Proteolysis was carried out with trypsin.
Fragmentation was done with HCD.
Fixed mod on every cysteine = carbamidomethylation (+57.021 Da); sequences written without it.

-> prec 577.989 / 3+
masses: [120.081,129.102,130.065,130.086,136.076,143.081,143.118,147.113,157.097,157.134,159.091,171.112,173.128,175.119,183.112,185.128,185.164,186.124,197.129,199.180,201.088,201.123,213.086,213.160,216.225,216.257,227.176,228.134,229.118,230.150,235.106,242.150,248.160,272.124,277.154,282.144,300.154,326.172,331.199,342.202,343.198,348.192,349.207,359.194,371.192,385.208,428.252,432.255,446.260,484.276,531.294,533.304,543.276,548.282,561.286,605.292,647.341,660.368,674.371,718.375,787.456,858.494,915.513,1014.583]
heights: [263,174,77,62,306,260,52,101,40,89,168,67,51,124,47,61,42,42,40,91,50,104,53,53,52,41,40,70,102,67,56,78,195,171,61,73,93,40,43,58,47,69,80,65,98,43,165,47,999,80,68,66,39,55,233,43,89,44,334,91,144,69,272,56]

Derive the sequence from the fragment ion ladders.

The precursor m/z of 577.989 at charge 3+ translates to a neutral mass of 1730.945 Da.

The y series goes from the C-terminus, and its starting value is water plus a proton (19.018):
y1 147.113: +128.095 = K
y2 248.160: +101.047 = T
y3 349.207: +101.047 = T
y4 446.260: +97.053 = P
y5 561.286: +115.026 = D
y6 674.371: +113.085 = L/I
y7 787.456: +113.085 = L/I
y8 858.494: +71.038 = A
y9 915.513: +57.019 = G
y10 1014.583: +99.070 = V
The whole peptide (MH+) lies 717.37 above the last y ion, matching a gap that this step does not resolve

With a proton (1.007) as the starting point, the b ladder from the N-terminus reads:
b2 143.081: +142.074 = perhaps A + A
b3 272.124: +129.043 = E
b4 371.192: +99.068 = V
b5 484.276: +113.084 = L/I
b6 647.341: +163.065 = Y
b7 718.375: +71.034 = A

From these steps alone: {142.074}EVLYAVGALLDPTTK. Read L as L or I.

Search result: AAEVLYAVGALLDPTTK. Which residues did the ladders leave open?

AA accounts for the 142.074 gap (calc. 142.074).
Total: 1730.945 Da calculated, 1730.945 Da from the precursor.

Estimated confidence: 99%
Peak assignments: {"y1-H2O": 129.102, "y1-NH3": 130.086, "immonium Y": 136.076, "b2": 143.081, "int. AV-CO": 143.118, "y1": 147.113, "int. VG": 157.097, "int. AL-CO": 157.134, "int. AV": 171.112, "int. AL": 185.128, "int. VL-CO": 185.164, "int. LL-CO": 199.180, "int. AE": 201.088, "int. EV-CO": 201.123, "int. DP": 213.086, "int. VL": 213.160, "int. LL": 227.176, "int. AVG": 228.134, "int. EV": 229.118, "y2-H2O": 230.150, "int. YA": 235.106, "int. GAL": 242.150, "y2": 248.160, "b3": 272.124, "int. LY": 277.154, "int. AEV-H2O": 282.144, "int. AEV": 300.154, "int. LDP": 326.172, "y3-H2O": 331.199, "int. EVL": 342.202, "a4": 343.198, "int. LYA": 348.192, "y3": 349.207, "b4": 371.192, "y4-H2O": 428.252, "y4": 446.260, "b5": 484.276, "y5-H2O": 543.276, "y5": 561.286, "b6": 647.341, "y6": 674.371, "b7": 718.375, "y7": 787.456, "y8": 858.494, "y9": 915.513, "y10": 1014.583}